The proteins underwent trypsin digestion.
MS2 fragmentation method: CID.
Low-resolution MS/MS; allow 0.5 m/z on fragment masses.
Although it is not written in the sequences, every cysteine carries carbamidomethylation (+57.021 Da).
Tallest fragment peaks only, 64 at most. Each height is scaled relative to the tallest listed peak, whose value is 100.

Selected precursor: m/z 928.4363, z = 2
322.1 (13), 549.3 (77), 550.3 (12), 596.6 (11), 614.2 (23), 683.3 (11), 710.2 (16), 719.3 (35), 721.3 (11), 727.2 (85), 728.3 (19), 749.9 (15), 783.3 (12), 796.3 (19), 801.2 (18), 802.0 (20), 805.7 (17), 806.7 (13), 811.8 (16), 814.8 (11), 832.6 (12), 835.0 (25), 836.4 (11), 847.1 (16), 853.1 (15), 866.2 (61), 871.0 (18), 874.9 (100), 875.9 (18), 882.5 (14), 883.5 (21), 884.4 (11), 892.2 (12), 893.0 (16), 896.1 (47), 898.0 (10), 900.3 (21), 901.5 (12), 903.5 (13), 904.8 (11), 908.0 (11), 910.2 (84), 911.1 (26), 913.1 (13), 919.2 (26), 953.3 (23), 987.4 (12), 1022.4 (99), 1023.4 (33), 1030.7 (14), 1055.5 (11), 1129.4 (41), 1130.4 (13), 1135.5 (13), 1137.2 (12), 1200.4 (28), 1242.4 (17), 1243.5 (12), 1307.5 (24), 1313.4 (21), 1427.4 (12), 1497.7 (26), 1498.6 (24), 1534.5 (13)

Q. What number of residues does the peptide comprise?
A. Residue count: 16.

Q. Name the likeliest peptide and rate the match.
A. DADLQAICSM(+31.99)GINLFR
Confidence: high, 90%

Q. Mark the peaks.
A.
322.1: y2
549.3: y4
550.3: y4 iso1
614.2: b6
710.2: b7-NH3
719.3: y6
721.3: y12++
727.2: b7
728.3: b7 iso1
871.0: y15++
882.5: y7
1129.4: y9
1130.4: y9 iso1
1307.5: b12
1313.4: y11
1534.5: b14

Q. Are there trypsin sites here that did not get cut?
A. No missed sites.

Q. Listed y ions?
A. y2, y4, y6, y7, y9, y11, y12 and y15.